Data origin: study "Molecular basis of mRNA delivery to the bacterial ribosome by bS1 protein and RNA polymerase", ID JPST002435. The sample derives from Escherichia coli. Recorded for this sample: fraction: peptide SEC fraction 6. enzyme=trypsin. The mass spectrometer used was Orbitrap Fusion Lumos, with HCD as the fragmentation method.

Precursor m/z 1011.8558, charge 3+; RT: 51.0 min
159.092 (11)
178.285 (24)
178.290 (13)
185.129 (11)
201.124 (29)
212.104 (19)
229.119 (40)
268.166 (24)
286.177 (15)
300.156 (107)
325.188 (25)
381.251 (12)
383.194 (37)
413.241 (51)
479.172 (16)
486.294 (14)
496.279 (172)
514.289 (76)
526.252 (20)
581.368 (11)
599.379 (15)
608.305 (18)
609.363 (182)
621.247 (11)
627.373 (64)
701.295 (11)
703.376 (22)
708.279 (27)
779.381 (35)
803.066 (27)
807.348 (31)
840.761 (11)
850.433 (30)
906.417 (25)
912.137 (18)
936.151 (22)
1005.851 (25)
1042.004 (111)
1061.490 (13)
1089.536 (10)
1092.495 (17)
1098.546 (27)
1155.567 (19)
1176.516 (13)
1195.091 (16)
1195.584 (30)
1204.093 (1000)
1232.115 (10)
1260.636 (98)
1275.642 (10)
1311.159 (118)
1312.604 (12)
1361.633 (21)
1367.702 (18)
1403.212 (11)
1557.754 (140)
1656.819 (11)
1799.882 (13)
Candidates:
* DIALTIPNLPADE[Methyl]VPVGKDENDNVEVSR, probability 80%
* DIALTIPNLPAD[Methyl]EVPVGKDENDNVEVSR, probability 5%
Protein match: Serine--tRNA ligase (serS, P0A8L3); Precursor neutral mass: 3032.546 Da
Peak identities (best match): y6+ at 703.38, y9+ at 1061.49, y10+ at 1176.52, y12+ at 1361.63, y14+ at 1557.75, y14++ at 779.38, y15+ at 1656.82, y16+ at 1799.88, y19++ at 1042.00, y20++ at 1098.55, y21++ at 1155.57, y22++ at 1204.09, y23++ at 1260.64, y24++ at 1311.16, y25++ at 1367.70, y25+++ at 912.14, y26++ at 1403.21, b2+ at 229.12, b3+ at 300.16, b4+ at 413.24, b5+ at 514.29, b6+ at 627.37, y20-H2O++ at 1089.54, y22-H2O++ at 1195.09, y22-NH3++ at 1195.58, b5-H2O+ at 496.28, b6-H2O+ at 609.36, a2+ at 201.12, a5+ at 486.29, a6+ at 599.38, parent-H2O+++ at 1005.85, int IA at 185.13, int PN at 212.10, int ALT-H2O at 268.17, int ALT at 286.18, int IPN at 325.19, int PADE[Methyl]V at 526.25, int PNLPAD at 608.31